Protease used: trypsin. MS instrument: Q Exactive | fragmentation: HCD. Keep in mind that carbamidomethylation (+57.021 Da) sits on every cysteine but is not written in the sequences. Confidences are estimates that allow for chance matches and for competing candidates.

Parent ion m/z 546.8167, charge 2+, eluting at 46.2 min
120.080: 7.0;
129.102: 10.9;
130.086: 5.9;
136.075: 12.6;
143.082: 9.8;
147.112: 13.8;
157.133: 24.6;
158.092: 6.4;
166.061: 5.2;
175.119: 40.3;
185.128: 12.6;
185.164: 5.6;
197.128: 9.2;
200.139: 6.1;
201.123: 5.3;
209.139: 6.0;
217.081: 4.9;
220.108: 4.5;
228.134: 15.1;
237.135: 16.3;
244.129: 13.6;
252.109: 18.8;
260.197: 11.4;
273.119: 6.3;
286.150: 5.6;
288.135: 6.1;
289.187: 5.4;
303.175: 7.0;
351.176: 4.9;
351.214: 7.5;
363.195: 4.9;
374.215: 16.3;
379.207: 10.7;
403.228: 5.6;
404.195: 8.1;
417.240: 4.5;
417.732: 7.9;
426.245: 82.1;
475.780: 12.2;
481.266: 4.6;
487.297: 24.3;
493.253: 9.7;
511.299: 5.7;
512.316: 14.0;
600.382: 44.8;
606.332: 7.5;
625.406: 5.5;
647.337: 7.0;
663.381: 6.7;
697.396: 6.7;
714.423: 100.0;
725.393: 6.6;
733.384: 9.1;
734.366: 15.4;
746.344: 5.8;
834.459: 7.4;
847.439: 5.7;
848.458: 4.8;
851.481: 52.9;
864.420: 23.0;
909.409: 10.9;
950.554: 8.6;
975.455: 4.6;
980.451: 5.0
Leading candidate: AAVHNLLAQR
Reliability: firm
Modified residues: none | Molecular formula: C47H81N17O13 | Calculated monoisotopic mass: 1091.6200 Da | Precursor error: -1.0 ppm | Cleavages seen: 9 of 9 | Measured neutral mass: 1091.619 Da
Peak annotations: 143.082 b2, 157.133 internal-LA-CO, 158.092 y1-NH3, 175.119 y1, 185.128 internal-LA, 200.139 internal-NL-CO, 209.139 internal-VH-CO, 228.134 internal-NL, 237.135 internal-VH, 252.109 internal-HN, 286.150 y2-NH3, 303.175 y2, 351.176 internal-VHN, 351.214 b7-H2O++, 374.215 y3, 379.207 b4, 417.732 y7-NH3++, 426.245 y7++, 475.780 y8++, 487.297 y4, 493.253 b5, 511.299 y9++, 600.382 y5, 606.332 b6, 697.396 y6-NH3, 714.423 y6, 834.459 y7-NH3, 851.481 y7, 950.554 y8